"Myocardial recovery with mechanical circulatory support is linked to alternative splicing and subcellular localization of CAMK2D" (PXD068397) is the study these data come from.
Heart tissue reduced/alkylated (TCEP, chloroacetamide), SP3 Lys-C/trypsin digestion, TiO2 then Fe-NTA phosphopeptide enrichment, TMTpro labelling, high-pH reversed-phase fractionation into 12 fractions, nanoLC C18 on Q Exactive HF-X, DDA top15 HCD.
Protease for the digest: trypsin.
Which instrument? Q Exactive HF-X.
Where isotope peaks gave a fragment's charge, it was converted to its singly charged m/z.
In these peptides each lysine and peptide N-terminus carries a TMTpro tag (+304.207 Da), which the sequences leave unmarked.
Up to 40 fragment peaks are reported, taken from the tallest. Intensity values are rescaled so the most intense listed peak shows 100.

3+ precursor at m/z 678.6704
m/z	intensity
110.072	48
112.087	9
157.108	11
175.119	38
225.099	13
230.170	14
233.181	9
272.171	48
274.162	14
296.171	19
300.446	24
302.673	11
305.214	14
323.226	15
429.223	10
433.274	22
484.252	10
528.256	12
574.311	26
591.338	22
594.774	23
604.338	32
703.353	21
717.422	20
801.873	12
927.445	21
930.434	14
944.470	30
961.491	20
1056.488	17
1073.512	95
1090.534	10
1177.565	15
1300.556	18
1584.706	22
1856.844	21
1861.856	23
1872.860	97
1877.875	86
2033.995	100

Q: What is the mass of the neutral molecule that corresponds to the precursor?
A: Applying (m/z − 1.00728) × 3 yields 2032.989 Da.

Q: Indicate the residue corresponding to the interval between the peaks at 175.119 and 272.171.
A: With a residue mass of 97.053, proline (P) matches the gap of 97.052.

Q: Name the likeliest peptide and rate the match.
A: QNGIEDESHEYRPR
P(correct): 0.99

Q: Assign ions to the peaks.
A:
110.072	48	H immonium
112.087	9	R-NH3 immonium
157.108	11	y_1-H2O
175.119	38	y_1
225.099	13	int. SH
230.170	14	unknown
233.181	9	unknown
272.171	48	y_2
274.162	14	unknown
296.171	19	y_4++
300.446	24	unknown
302.673	11	unknown
305.214	14	intact tag
323.226	15	unknown
429.223	10	y_6++
433.274	22	b_1
484.252	10	unknown
528.256	12	y_8-H2O++
574.311	26	y_4-NH3
591.338	22	y_4
594.774	23	y_9++
604.338	32	b_3
703.353	21	y_5-NH3
717.422	20	b_4
801.873	12	unknown
927.445	21	y_7-NH3
930.434	14	unknown
944.470	30	y_7
961.491	20	b_6
1056.488	17	y_8-NH3
1073.512	95	y_8
1090.534	10	b_7
1177.565	15	b_8
1300.556	18	y_10-NH3
1584.706	22	y_13-NH3
1856.844	21	unknown
1861.856	23	unknown
1872.860	97	unknown
1877.875	86	unknown
2033.995	100	parent

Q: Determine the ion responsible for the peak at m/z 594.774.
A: The ion y_9++ gives the peak at m/z 594.774; it corresponds to the last 9 residues (DESHEYRPR), charge 2+.

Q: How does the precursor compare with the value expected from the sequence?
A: Calculation gives m/z 678.6702, hence an error of +0.3 ppm.